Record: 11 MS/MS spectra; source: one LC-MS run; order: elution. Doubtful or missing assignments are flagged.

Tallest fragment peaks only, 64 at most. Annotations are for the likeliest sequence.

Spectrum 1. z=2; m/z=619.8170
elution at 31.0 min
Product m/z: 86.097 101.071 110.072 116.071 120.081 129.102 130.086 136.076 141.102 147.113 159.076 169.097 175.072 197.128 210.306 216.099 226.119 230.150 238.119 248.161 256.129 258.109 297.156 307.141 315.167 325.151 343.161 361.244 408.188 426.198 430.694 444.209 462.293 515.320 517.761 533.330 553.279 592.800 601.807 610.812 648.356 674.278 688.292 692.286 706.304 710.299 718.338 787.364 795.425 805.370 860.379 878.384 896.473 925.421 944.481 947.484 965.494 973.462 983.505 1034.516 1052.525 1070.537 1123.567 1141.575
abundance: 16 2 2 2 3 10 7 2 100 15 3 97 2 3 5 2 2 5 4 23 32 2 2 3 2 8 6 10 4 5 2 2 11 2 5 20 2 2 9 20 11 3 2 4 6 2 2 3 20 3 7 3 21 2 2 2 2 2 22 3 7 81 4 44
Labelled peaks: y1 at 147.11 | y2 at 248.16 | y3 at 361.24 | y4 at 462.29 | y5 at 533.33 | y6 at 648.36 | y7 at 795.43 | y8 at 896.47 | y9 at 983.51 | y10 at 1070.54 | y11 at 1141.58 | b2 at 169.10 | b3 at 256.13 | b4 at 343.16 | b5 at 444.21 | b7 at 706.30 | b9 at 878.38 | y1-H2O at 129.10 | y1-NH3 at 130.09 | y2-H2O at 230.15 | y5-H2O at 515.32 | y9-H2O at 965.49 | y10-H2O at 1052.53 | y11-H2O at 1123.57 | b3-H2O at 238.12 | b4-H2O at 325.15 | b5-H2O at 426.20 | b7-H2O at 688.29 | b9-H2O at 860.38 | b10-H2O at 973.46 | a2 at 141.10 | a4 at 315.17 | parent-H2O(2+) at 610.81 | AS internal at 159.08 | SS internal at 175.07 | immonium L/I at 86.10 | immonium F at 120.08
Possible identities:
1. PASSTFDATLTK (prob. 99%)
Modifications: none | Chemical formula: C54H87N13O20 | Calculated monoisotopic mass: 1237.6190 Da | Intensity explained: 89% | Cleavages seen: 11 of 11 | Residues the ladder does not order: none

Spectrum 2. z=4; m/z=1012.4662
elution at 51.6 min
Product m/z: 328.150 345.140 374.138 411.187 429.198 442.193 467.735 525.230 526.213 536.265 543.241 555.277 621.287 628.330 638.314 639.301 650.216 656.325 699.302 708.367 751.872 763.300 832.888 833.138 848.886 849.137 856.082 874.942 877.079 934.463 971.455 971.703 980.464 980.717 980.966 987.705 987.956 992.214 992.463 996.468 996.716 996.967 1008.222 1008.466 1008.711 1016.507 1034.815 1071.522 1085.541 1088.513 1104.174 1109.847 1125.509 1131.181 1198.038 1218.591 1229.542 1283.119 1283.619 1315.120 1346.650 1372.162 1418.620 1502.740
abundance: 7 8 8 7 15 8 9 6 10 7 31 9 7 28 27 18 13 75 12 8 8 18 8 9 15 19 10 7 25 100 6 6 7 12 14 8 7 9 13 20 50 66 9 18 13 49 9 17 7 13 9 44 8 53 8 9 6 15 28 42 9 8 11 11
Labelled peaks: y6 at 708.37 | y8 at 934.46 | y8(2+) at 467.74 | y9 at 1071.52 | y9(2+) at 536.27 | y10 at 1218.59 | y11 at 1346.65 | y13 at 1502.74 | y13(2+) at 751.87 | y15(2+) at 874.94 | y17(2+) at 1016.51 | y22(2+) at 1315.12 | y22(3+) at 877.08 | y28(3+) at 1131.18 | b4 at 429.20 | b5 at 543.24 | b6 at 656.33 | b12 at 1418.62 | y22-CH4SO(2+) at 1283.12 | b4-H2O at 411.19 | b5-H2O at 525.23 | b5-NH3 at 526.21 | b6-H2O at 638.31 | b6-NH3 at 639.30 | a6 at 628.33 | parent-CH4SO(4+) at 996.47 | PTE internal at 328.15 | TEN internal at 345.14 | PTEN internal at 442.19 | PTENL internal at 555.28 | PEMM[+31.9898]E internal at 650.22 | PEMM[+31.9898]EL internal at 763.30 | parent-CH4SO(4+) isotope at 996.72 | parent-CH4SO(4+) 2nd isotope at 996.97 | y22-CH4SO(2+) isotope at 1283.62
Possible identities:
1. TPTENLPEMM[+31.9898]ELPESM[+15.9949]HPWFVGVQFHPEFTSTPR (prob. 20%)
2. TPTENLPEM[+31.9898]MELPESM[+15.9949]HPWFVGVQFHPEFTSTPR (prob. 15%)
The doubt is over which residue is modified.

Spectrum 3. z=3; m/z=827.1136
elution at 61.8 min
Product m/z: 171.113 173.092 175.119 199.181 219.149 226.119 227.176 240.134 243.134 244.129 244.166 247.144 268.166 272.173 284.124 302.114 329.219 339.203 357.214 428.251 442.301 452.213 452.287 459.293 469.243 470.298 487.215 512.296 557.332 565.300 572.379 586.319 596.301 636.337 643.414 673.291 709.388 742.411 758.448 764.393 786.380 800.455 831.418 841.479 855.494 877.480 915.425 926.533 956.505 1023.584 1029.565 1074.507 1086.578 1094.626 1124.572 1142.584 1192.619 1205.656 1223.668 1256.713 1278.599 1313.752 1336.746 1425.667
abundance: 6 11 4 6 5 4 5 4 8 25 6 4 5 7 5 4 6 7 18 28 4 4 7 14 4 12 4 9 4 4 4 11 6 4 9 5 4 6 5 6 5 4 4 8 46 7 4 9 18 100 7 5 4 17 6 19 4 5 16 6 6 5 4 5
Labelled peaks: y4 at 459.29 | y5 at 572.38 | y6 at 643.41 | y7 at 758.45 | y8 at 855.49 | y8(2+) at 428.25 | y9 at 926.53 | y10 at 1023.58 | y10(2+) at 512.30 | y11 at 1094.63 | y12 at 1223.67 | y13 at 1336.75 | b2 at 173.09 | b3 at 244.13 | b4 at 357.21 | b5 at 470.30 | b6 at 557.33 | b8 at 742.41 | b9 at 841.48 | b10 at 956.51 | b11 at 1142.58 | y12-H2O at 1205.66 | b3-H2O at 226.12 | b4-H2O at 339.20 | b5-H2O at 452.29 | b11-H2O at 1124.57 | a4 at 329.22 | a5 at 442.30 | LL-CO internal at 199.18 | LL internal at 227.18 | APA internal at 240.13 | IE internal at 243.13 | APD internal at 284.12 | DW internal at 302.11 | PAPDA internal at 452.21 | PAPDAI internal at 565.30 | PDAIAQ internal at 596.30
Possible identities:
1. TAALLSGQVDWIEAPAPDAIAQIK selected as M+1 (prob. 99%)
Modifications: none | Chemical formula: C112H180N28O35 | Calculated monoisotopic mass: 2477.3166 Da | Intensity explained: 76% | Cleavages seen: 18 of 23 | Residues the ladder does not order: T1-A2, G7-Q8, A21-K24

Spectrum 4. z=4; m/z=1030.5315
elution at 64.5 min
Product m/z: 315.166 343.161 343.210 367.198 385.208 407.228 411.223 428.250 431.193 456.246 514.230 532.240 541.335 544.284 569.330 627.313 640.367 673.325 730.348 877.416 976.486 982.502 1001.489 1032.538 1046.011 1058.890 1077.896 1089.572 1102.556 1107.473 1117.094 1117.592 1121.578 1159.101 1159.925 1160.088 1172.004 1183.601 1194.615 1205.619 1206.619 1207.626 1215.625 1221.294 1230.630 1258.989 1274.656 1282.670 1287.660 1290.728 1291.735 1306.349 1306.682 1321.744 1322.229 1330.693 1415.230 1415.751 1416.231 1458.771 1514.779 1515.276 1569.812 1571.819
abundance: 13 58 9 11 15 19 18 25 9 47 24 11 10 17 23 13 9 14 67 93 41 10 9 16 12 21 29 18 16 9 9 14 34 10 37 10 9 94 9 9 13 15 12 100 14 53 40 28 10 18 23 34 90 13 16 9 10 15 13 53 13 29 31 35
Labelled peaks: y3 at 343.21 | y5 at 544.28 | y6 at 673.33 | y7 at 730.35 | y8 at 877.42 | y9 at 976.49 | y10 at 1089.57 | y14 at 1458.77 | y18(2+) at 982.50 | y21(2+) at 1117.09 | y24(2+) at 1274.66 | y29(3+) at 1058.89 | y30(3+) at 1077.90 | y31(3+) at 1121.58 | y32(3+) at 1159.93 | y33(3+) at 1183.60 | y34(3+) at 1221.29 | y36(3+) at 1282.67 | y37(3+) at 1306.35 | b4 at 343.16 | b5 at 456.25 | b6 at 569.33 | b7 at 640.37 | b15 at 1569.81 | b23(2+) at 1194.62 | b27(2+) at 1415.23 | b29(2+) at 1514.78 | a4 at 315.17 | a5 at 428.25 | a6 at 541.34 | EAAL internal at 385.21 | LADM internal at 431.19 | y21(2+) isotope at 1117.59 | y37(3+) isotope at 1306.68 | b29(2+) isotope at 1515.28
Possible identities:
1. AEAALLADMGPRPYLPMSGLVAYRN[+0.9840]AVQALVFGENSPAR selected as M+2 (prob. 85%)
Modifications: deamidation on N25 | Chemical formula: C183H290N50O54S2 | Calculated monoisotopic mass: 4116.0925 Da | Intensity explained: 72% | Cleavages seen: 22 of 38 | Residues the ladder does not order: A1-E2, P11-L15, P16-S18, G19-V21, A22-Y23, R24-N25, A26-V27, Q28-A29, N35-S36, P37-R39

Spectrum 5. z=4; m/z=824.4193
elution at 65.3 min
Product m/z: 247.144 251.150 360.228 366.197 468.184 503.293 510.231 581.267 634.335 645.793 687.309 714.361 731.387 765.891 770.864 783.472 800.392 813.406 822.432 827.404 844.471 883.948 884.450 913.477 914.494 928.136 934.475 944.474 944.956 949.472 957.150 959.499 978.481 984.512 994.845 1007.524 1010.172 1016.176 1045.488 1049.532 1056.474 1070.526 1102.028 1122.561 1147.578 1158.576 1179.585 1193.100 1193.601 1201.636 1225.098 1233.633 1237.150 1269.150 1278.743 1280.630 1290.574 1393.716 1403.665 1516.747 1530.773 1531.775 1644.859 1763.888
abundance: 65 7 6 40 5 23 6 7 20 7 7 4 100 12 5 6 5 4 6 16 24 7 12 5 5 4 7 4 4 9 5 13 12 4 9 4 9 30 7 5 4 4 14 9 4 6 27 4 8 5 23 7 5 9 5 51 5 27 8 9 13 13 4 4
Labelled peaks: y4 at 503.29 | y5 at 634.34 | y6 at 731.39 | y6(2+) at 366.20 | y7 at 844.47 | y8 at 959.50 | y9 at 1122.56 | y10 at 1179.59 | y11 at 1280.63 | y12 at 1393.72 | y13 at 1530.77 | y13(2+) at 765.89 | y14(2+) at 822.43 | y16(2+) at 914.49 | y21(2+) at 1233.63 | y22(2+) at 1269.15 | y25(3+) at 949.47 | y26(3+) at 978.48 | y27(3+) at 1016.18 | b2 at 247.14 | b3 at 360.23 | b8 at 827.40 | b22(2+) at 1225.10 | y6-NH3 at 714.36 | y21-CH4SO(2+) at 1201.64 | y22-CH4SO(2+) at 1237.15 | b21-H2O(2+) at 1158.58 | LH internal at 251.15 | y13 isotope at 1531.78
Possible identities:
1. FVLSN[+0.9840]GHASM[+15.9949]LQYALLHLTGYDLPMSQLR selected as M+2 (prob. 90%)
Modifications: deamidation on N5 and oxidation on M10 | Chemical formula: C148H230N38O43S2 | Calculated monoisotopic mass: 3291.6420 Da | Intensity explained: 74% | Cleavages seen: 17 of 28 | Residues the ladder does not order: F1-V2, N5-H7, S9-Y13, A14-L15, S26-R29

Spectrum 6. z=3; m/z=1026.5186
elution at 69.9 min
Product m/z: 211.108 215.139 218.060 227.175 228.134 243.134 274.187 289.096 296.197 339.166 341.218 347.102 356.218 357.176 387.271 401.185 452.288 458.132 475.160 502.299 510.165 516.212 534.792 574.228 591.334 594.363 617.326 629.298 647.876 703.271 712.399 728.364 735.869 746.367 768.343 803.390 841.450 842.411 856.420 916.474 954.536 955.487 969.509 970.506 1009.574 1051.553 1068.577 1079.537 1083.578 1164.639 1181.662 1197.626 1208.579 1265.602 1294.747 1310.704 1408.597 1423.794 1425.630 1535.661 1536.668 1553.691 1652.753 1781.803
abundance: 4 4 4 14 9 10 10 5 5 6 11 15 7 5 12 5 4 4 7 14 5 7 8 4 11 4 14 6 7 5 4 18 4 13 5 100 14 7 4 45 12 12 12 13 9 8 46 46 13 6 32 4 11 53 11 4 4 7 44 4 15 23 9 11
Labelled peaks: y2 at 274.19 | y3 at 387.27 | y4 at 502.30 | y5 at 617.33 | y6 at 746.37 | y7 at 803.39 | y8 at 916.47 | y9 at 1079.54 | y10 at 1208.58 | y11 at 1265.60 | y12 at 1425.63 | y13 at 1553.69 | y14 at 1652.75 | y15 at 1781.80 | b2 at 227.18 | b3 at 341.22 | b6 at 594.36 | b8 at 856.42 | b9 at 969.51 | b10 at 1068.58 | b11 at 1181.66 | b12 at 1294.75 | b13 at 1423.79 | y6-H2O at 728.36 | y12-NH3 at 1408.60 | y13-NH3 at 1536.67 | y13-H2O(2+) at 768.34 | b10-NH3 at 1051.55 | b11-NH3 at 1164.64 | IE-CO internal at 215.14 | C[+57.0215]G internal at 218.06 | IN internal at 228.13 | IE internal at 243.13 | QC[+57.0215] internal at 289.10 | EVQ-H2O internal at 339.17 | C[+57.0215]GE internal at 347.10 | LIE internal at 356.22 | EVQ internal at 357.18 | PGVM[+15.9949] internal at 401.19 | QC[+57.0215]GE internal at 475.16 | C[+57.0215]GEY internal at 510.17 | PGVM[+15.9949]D internal at 516.21 | PGVM[+15.9949]DL internal at 629.30 | b9 isotope at 970.51
Possible identities:
1. LINPGVM[+15.9949]DLVLIEVQC[+57.0215]GEYLGEDDIVR selected as M+2 (prob. 99%)
Modifications: oxidation on M7 and carbamidomethylation on C16 | Chemical formula: C134H219N33O45S2 | Calculated monoisotopic mass: 3074.5304 Da | Intensity explained: 84% | Cleavages seen: 21 of 26 | Residues the ladder does not order: P4-V6, M7-D8, V26-R27

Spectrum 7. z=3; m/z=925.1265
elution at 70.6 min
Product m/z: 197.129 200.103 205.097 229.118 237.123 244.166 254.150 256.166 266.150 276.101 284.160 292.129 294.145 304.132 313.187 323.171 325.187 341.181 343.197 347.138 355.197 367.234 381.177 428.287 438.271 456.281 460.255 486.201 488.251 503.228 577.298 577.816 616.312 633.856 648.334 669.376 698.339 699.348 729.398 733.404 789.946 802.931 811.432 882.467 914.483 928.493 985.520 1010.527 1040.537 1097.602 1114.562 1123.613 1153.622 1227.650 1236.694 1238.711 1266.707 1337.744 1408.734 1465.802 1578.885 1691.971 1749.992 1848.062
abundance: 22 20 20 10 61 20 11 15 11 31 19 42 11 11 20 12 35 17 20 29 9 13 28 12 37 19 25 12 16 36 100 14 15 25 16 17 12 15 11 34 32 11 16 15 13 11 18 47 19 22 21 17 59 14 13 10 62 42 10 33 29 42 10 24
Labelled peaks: y2 at 244.17 | y8 at 914.48 | y9 at 985.52 | y10 at 1114.56 | y11 at 1227.65 | b2 at 229.12 | y3-H2O at 355.20
Possible identities:
1. VEASSMGALEVSQQQLEAALEDLEPK selected as M+1 (prob. 60%)

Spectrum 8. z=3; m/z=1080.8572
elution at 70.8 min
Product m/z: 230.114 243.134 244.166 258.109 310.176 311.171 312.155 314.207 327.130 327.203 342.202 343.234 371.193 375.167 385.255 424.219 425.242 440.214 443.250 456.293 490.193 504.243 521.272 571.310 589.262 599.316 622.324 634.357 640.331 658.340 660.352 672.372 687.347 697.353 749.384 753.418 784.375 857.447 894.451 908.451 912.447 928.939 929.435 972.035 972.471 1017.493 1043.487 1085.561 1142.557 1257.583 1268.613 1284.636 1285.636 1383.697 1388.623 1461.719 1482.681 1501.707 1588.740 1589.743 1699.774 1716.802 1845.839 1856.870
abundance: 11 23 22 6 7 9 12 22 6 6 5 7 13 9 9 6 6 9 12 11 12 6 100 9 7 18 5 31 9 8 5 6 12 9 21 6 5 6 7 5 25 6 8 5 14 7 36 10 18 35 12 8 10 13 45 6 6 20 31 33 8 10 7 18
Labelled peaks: y2 at 244.17 | y3 at 343.23 | y5 at 660.35 | y7 at 894.45 | y10 at 1268.61 | y15 at 1856.87 | y15(2+) at 928.94 | b3 at 230.11 | b7 at 687.35 | b15 at 1383.70 | y15(2+) isotope at 929.44
Possible identities:
1. SAAFPNVPTAAEAGVPNYDVSTWYAMWVPK selected as M+1 (prob. 90%)
Modifications: none | Chemical formula: C151H215N35O43S | Calculated monoisotopic mass: 3238.5434 Da | Intensity explained: 14% | Cleavages seen: 8 of 29 | Residues the ladder does not order: S1-A3, F4-V7, P8-V15, P16-V20, S21-W23, Y24-A25, M26-W27, P29-K30

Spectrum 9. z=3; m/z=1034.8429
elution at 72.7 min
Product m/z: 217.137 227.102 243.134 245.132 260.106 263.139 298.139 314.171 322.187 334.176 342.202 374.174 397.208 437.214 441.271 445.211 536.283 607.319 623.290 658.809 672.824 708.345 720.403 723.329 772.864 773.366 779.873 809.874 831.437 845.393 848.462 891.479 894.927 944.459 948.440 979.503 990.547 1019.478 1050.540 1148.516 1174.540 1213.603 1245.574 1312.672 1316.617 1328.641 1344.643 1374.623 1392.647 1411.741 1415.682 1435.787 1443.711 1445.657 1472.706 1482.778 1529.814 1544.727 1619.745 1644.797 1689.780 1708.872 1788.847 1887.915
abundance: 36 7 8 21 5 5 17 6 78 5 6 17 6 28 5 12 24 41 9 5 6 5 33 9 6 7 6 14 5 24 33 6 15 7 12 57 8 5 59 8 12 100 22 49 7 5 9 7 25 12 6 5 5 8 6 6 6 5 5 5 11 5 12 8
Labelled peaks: y2 at 322.19 | y3 at 437.21 | y4 at 536.28 | y5 at 607.32 | y6 at 720.40 | y7 at 848.46 | y8 at 979.50 | y9 at 1050.54 | y10 at 1213.60 | y11 at 1312.67 | y12 at 1411.74 | y13 at 1482.78 | y15 at 1708.87 | b2 at 245.13 | b3 at 374.17 | b4 at 445.21 | b8 at 891.48 | b9 at 990.55 | b13 at 1392.65 | b15(2+) at 809.87 | b16 at 1689.78 | b16(2+) at 845.39 | b17 at 1788.85 | b17(2+) at 894.93 | b18 at 1887.92 | b18(2+) at 944.46 | y7-NH3 at 831.44 | b13-H2O at 1374.62 | a2 at 217.14 | PE internal at 227.10 | IE internal at 243.13 | MQ internal at 260.11 | VY internal at 263.14 | EAP internal at 298.14 | IEA internal at 314.17 | VYA internal at 334.18 | EAPV internal at 397.21
Possible identities:
1. MIEAPVLHVN[+0.9840]GDDPEAVVYAMQLAVDFR selected as M+2 (prob. 90%)
Modifications: deamidation on N10 | Chemical formula: C138H214N34O43S2 | Calculated monoisotopic mass: 3099.5045 Da | Intensity explained: 81% | Cleavages seen: 18 of 27 | Residues the ladder does not order: M1-I2, P5-H8, N10-D13, P14-E15, F27-R28

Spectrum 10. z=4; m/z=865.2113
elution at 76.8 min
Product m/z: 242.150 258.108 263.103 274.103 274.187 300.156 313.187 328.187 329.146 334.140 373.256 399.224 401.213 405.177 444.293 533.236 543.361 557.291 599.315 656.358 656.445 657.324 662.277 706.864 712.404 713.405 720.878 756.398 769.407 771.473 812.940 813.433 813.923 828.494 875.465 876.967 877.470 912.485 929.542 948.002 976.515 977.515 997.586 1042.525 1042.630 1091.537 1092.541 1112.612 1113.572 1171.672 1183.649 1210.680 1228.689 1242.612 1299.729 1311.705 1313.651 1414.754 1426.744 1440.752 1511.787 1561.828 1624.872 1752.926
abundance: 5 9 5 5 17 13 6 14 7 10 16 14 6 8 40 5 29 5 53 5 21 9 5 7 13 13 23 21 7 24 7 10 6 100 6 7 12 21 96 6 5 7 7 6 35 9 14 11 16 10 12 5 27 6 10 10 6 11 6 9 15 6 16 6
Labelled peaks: y2 at 274.19 | y3 at 373.26 | y4 at 444.29 | y5 at 543.36 | y6 at 656.45 | y7 at 771.47 | y8 at 828.49 | y9 at 929.54 | y10 at 1042.63 | y11 at 1171.67 | y12 at 1228.69 | y13 at 1299.73 | y14 at 1414.75 | y15 at 1561.83 | b3 at 328.19 | b4 at 399.22 | b9 at 997.59 | b10 at 1112.61 | b11 at 1183.65 | b12 at 1311.71 | b12(2+) at 656.36 | b13 at 1440.75 | b13(2+) at 720.88 | b14 at 1511.79 | b14(2+) at 756.40 | b15 at 1624.87 | b15(2+) at 812.94 | b16 at 1752.93 | b16(2+) at 876.97 | b17(2+) at 912.49 | b18(2+) at 948.00 | y12-H2O at 1210.68 | LQ internal at 242.15 | QE internal at 258.11 | FD internal at 263.10 | TGD internal at 274.10 | VEA internal at 300.16 | ALQ internal at 313.19 | AQE internal at 329.15 | FDA internal at 334.14 | AAFD internal at 405.18 | b16(2+) isotope at 877.47
Possible identities:
1. VVEAPVRVFDAQEALQAAFDAGELTGDLVAVVR selected as M+2 (prob. 99%)
Modifications: none | Chemical formula: C154H247N41O49 | Calculated monoisotopic mass: 3454.8096 Da | Intensity explained: 77% | Cleavages seen: 25 of 32 | Residues the ladder does not order: V1-E3, P5-F9, V32-R33

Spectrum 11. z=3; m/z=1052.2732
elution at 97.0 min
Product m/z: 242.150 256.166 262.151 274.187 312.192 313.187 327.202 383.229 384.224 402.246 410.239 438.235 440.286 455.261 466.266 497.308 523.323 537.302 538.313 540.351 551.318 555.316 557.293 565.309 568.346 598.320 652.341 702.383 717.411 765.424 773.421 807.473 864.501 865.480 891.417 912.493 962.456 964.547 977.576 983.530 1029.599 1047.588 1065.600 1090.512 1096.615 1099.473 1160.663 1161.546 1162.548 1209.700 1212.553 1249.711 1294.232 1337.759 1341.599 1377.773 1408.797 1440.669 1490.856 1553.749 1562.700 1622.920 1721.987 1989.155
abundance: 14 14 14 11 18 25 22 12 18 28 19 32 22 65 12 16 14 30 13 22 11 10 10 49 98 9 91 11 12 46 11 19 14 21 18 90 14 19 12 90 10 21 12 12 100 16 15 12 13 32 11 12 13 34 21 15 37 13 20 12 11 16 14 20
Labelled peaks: y2 at 274.19 | y3 at 402.25 | y4 at 565.31 | y5 at 652.34 | y6 at 765.42 | y7 at 912.49 | y8 at 983.53 | y9 at 1096.62 | y10 at 1209.70 | y11 at 1337.76 | y12 at 1408.80 | y14 at 1622.92 | y15 at 1721.99 | y18 at 1989.16 | b3 at 256.17 | b4 at 384.22 | b5 at 455.26 | b6 at 568.35 | b9 at 807.47 | b10 at 864.50 | b11 at 977.58 | b5-NH3 at 438.24 | b6-NH3 at 551.32 | b12-NH3 at 1047.59 | a6 at 540.35 | LQ internal at 242.15 | ALQ internal at 313.19 | QALP internal at 410.24
Possible identities:
1. AALQALPAAGLSTPAVVTLAQLIAFLSYQVR selected as M+1 (prob. 99%)
Modifications: none | Chemical formula: C146H241N37O40 | Calculated monoisotopic mass: 3152.7962 Da | Intensity explained: 66% | Cleavages seen: 21 of 30 | Residues the ladder does not order: A1-L3, P7-A9, S12-T13, P14-V16, T18-L19, V30-R31

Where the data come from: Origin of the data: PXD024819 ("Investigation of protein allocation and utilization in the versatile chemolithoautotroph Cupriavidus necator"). organism=Cupriavidus necator H16. The study asks how the chemolithoautotroph Cupriavidus necator H16 allocates its proteome across growth conditions. Cells were grown in chemostats limited by fructose, formate, succinate or ammonium, with the dilution (growth) rate raised stepwise from 0.05 to 0.25 per hour. Steady-state proteomes were quantified label-free and used to constrain a resource balance analysis model. Bead-beating lysis in urea/TEAB, DTT reduction, chloroacetamide alkylation, Lys-C and trypsin digestion, SPE cleanup; nanoLC C18 (50 cm) 90 min gradient on Q Exactive HF, data-dependent top-8 acquisition, label-free. Conditions of this sample: strain: H16 (DSM 428); genome: GCA_000009285.2; material: whole cells; setting: chemostat steady state; medium: minimal medium, ammonium limitation (fructose carbon source); dilution rate: 0.25 per hour. Protein digestion was performed with trypsin. Spectra were recorded on Q Exactive HF using HCD fragmentation.